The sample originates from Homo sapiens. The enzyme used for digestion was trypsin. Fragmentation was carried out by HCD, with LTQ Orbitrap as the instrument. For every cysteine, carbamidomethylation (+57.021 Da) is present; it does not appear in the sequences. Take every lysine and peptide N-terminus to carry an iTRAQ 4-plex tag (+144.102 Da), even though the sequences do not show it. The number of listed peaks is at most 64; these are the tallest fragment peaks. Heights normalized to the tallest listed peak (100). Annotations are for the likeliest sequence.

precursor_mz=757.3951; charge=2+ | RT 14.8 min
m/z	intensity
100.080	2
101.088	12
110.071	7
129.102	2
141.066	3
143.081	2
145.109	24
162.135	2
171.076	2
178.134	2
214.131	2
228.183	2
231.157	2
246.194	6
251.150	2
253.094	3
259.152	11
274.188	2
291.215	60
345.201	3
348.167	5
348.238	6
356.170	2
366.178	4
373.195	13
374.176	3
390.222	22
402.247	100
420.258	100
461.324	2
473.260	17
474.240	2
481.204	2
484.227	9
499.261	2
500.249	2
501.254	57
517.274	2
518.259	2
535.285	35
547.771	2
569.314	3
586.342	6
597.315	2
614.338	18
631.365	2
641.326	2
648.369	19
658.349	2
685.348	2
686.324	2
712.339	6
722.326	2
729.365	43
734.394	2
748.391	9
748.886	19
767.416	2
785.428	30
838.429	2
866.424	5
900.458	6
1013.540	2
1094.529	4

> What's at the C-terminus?
Lysine, written K.

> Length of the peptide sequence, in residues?
The peptide has 10 residues.

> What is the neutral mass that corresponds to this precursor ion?
1512.776 Da, found by subtracting 1.00728 from the m/z and multiplying the difference by 2.

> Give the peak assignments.
291.215	y1+
420.258	y2+
535.285	y3+
648.369	y4+
785.428	y5+
900.458	y6+
1013.540	y7+
259.152	b1+
373.195	b2+
501.254	b3+
614.338	b4+
729.365	b5+
866.424	b6+
1094.529	b8+
547.771	b8++
274.188	y1-NH3+
402.247	y2-H2O+
517.274	y3-H2O+
518.259	y3-NH3+
767.416	y5-H2O+
356.170	b2-NH3+
484.227	b3-NH3+
597.315	b4-NH3+
712.339	b5-NH3+
231.157	a1+
345.201	a2+
473.260	a3+
586.342	a4+
838.429	a6+
748.391	p-H2O++
748.886	p-NH3++
251.150	int HI
253.094	int DH
366.178	int IDH
481.204	int DHID
110.071	Imm-H
145.109	cleaved tag

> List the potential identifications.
{"NNQIDHIDEK": 0.99}

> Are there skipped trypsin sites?
Missed cleavages: none.

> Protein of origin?
Lumican (LUM, P51884), residues 75 to 84.

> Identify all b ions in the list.
b1, b2, b3, b4, b5, b6 and b8.

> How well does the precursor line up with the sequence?
From the calculated m/z, 757.3961, an error of -1.3 ppm follows.